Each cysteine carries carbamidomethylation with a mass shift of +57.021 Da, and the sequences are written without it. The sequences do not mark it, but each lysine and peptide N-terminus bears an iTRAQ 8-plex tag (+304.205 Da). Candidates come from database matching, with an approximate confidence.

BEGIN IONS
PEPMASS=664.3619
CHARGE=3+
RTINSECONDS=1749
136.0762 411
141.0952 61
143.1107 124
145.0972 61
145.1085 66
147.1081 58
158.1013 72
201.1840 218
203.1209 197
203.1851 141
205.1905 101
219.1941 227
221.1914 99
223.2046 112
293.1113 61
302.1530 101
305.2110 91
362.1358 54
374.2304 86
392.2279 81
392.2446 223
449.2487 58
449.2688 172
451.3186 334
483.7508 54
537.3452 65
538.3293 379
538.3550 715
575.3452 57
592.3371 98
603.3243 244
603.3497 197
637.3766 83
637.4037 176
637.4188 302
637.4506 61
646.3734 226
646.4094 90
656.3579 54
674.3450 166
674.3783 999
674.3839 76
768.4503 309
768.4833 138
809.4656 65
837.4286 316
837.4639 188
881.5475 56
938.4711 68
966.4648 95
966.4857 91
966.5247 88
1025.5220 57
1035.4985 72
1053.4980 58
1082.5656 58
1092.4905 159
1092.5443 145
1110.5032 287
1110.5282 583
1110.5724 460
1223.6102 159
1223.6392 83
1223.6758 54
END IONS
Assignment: SGPGAYESGIMVSK
Match confidence: 0.99
Close rivals: none
Modified residues: only the fixed ones | Molecular formula: C73[13C]14H143N21[15N]2O27S | Monoisotopic mass: 1990.0655 Da | Error: -0.8 ppm | Protein: VWFA domain-containing protein (CACNA2D1, A0ABI7YA92) | Precursor neutral mass: 1990.064 Da
Assigned peaks:
* 136.0762 = imm Y
* 293.1113 = YE internal
* 302.1530 = GIM internal
* 305.2110 = whole tag
* 392.2446 = b1
* 449.2688 = b2
* 451.3186 = y1
* 538.3550 = y2
* 575.3452 = a4
* 603.3497 = b4
* 637.4188 = y3
* 656.3579 = b5-H2O
* 674.3783 = b5
* 768.4503 = y4
* 837.4286 = b6
* 881.5475 = y5
* 966.4857 = b7
* 1025.5220 = a8
* 1035.4985 = b8-H2O
* 1053.4980 = b8
* 1092.5443 = b9-H2O
* 1110.5282 = b9
* 1223.6102 = b10

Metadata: This sample is of Felis catus origin. Conditions of this sample: time: 7 days post-infection. The protease used was trypsin. The instrument used was TripleTOF 5600.